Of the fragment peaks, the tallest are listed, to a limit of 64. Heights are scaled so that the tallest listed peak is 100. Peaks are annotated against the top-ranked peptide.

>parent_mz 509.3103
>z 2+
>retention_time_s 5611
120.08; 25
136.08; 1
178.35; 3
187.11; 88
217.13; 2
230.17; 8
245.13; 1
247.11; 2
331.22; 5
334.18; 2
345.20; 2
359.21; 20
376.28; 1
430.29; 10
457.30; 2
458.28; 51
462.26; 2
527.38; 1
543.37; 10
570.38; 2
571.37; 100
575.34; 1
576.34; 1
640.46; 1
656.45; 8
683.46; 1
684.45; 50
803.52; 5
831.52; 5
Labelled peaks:
* 120.08 = imm F
* 187.11 = y2
* 217.13 = FP-CO internal
* 230.17 = whole tag
* 245.13 = FP internal
* 331.22 = a1
* 334.18 = y3
* 359.21 = b1
* 430.29 = a2
* 458.28 = b2
* 543.37 = a3
* 571.37 = b3
* 656.45 = a4
* 684.45 = b4
* 803.52 = a5
* 831.52 = b5
Proposed sequence: [+229.1629]-EVLLFPA (95%)
Mods: a TMT 6/10/11-plex tag on the N-terminus | Monoisotopic mass: 1016.6109 Da | Mass error: -4.8 ppm | Explained intensity: 95% | Backbone bonds with an ion: 5 of 6 | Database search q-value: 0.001 | Termini: one end was not made by the enzyme | Residues whose order the peaks leave open: P6-A7

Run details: Species in the dataset: Homo sapiens and Mus musculus. Sample details: material: patient-derived xenograft tumor; clinical group: ER-positive breast cancer; fraction: 04. The enzyme used for digestion was trypsin. Tandem mass spectra were obtained on LTQ Orbitrap by means of HCD fragmentation.